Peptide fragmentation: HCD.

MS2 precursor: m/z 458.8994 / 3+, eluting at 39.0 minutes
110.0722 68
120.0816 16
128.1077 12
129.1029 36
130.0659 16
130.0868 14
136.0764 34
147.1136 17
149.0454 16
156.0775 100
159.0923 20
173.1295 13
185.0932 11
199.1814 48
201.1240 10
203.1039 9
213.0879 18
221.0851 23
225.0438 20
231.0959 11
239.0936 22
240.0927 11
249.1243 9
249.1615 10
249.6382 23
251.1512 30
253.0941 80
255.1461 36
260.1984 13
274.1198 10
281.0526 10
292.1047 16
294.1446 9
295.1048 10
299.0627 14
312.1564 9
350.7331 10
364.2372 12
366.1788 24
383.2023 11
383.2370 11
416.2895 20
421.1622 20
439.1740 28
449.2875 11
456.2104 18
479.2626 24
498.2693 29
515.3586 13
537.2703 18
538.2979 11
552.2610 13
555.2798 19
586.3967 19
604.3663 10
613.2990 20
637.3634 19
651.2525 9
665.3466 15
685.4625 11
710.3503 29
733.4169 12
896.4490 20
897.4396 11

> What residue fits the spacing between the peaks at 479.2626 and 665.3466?
The spacing comes out at 186.0840. That corresponds to tryptophan (W), residue mass 186.0793.

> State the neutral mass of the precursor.
1373.676 Da. Working: subtract the proton mass 1.00728 from the m/z, then multiply by 3.

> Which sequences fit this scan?
ILHDWPDDKVH
Match confidence: near certain, 99%

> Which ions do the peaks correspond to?
imm. H at 110.0722, y1 at 156.0775, imm. W at 159.0923, a2 at 199.1814, y4(2+) at 249.6382, y2 at 255.1461, b3 at 364.2372, int LHD at 366.1788, int HDW at 439.1740, int PDDK at 456.2104, b4 at 479.2626, y4 at 498.2693, b9-17(2+) at 552.2610, int PDDKV at 555.2798, y5 at 613.2990, b5 at 665.3466, y6 at 710.3503